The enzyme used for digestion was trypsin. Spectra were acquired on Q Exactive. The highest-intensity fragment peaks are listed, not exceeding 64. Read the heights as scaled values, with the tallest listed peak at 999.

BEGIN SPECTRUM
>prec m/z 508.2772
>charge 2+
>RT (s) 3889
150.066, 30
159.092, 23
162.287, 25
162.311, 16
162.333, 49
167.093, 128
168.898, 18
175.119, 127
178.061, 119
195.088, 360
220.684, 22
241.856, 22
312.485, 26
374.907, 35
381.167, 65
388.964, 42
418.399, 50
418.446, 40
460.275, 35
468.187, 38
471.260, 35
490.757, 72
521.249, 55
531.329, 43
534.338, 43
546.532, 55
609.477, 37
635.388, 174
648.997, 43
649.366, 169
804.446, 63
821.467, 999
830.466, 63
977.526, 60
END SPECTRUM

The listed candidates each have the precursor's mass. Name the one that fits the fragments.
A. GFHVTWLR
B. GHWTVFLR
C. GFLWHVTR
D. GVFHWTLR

B, namely GHWTVFLR. Matched b and y fragment ions: 1 for A, 6 for B, 1 for C and 1 for D.

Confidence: secure
Explained peaks:
ion	m/z
y6	821.47
b2	195.09
y5	635.39
a2	167.09
y1	175.12
b3	381.17
y6-NH3	804.45
y4	534.34
W immonium	159.09